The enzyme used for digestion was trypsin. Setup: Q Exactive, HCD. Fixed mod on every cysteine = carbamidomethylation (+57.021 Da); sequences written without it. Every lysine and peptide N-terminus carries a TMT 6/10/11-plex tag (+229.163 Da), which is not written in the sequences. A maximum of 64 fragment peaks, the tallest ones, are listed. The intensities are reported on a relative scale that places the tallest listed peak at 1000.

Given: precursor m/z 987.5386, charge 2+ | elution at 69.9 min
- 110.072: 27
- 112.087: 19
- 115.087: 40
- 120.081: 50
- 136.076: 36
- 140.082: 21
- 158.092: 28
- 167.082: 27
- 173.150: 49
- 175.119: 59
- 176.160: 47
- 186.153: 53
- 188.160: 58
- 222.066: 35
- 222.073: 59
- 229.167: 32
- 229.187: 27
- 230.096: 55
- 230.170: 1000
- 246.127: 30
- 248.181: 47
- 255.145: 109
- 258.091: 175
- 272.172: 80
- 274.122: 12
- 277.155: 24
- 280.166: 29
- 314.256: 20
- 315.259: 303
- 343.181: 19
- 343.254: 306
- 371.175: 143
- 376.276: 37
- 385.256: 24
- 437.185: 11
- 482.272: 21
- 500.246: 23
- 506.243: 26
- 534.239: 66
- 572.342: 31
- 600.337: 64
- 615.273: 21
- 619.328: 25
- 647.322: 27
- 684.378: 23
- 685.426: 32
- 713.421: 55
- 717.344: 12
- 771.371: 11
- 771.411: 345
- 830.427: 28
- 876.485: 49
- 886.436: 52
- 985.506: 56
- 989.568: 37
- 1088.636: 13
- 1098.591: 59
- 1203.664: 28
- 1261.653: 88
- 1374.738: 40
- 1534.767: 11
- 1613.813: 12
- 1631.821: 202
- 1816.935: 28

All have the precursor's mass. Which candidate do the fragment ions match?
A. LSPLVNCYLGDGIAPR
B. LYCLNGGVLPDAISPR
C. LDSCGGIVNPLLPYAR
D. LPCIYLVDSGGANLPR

Option D. Looking at matched b and y ions, we get 4 for A, 4 for B, 3 for C and 19 for D.

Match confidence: very strong
Fragment assignments: 175.12 [y1]; 272.17 [y2]; 385.26 [y3]; 684.38 [y7]; 771.41 [y8]; 886.44 [y9]; 985.51 [y10]; 1098.59 [y11]; 1261.65 [y12]; 1374.74 [y13]; 1534.77 [y14]; 1631.82 [y15]; 343.25 [b1]; 600.34 [b3]; 713.42 [b4]; 876.49 [b5]; 989.57 [b6]; 1088.64 [b7]; 1203.66 [b8]; 158.09 [y1-NH3]; 255.15 [y2-NH3]; 482.27 [y4-NH3]; 1613.81 [y15-H2O]; 315.26 [a1]; 572.34 [a3]; 685.43 [a4]; 230.10 [internal PC-CO]; 246.13 [internal CI-CO]; 258.09 [internal PC]; 274.12 [internal CI]; 277.16 [internal IY]; 371.18 [internal PCI]; 437.19 [internal CIY]; 534.24 [internal PCIY]; 647.32 [internal PCIYL]; 112.09 [immonium R-NH3]; 136.08 [immonium Y]; 230.17 [whole tag]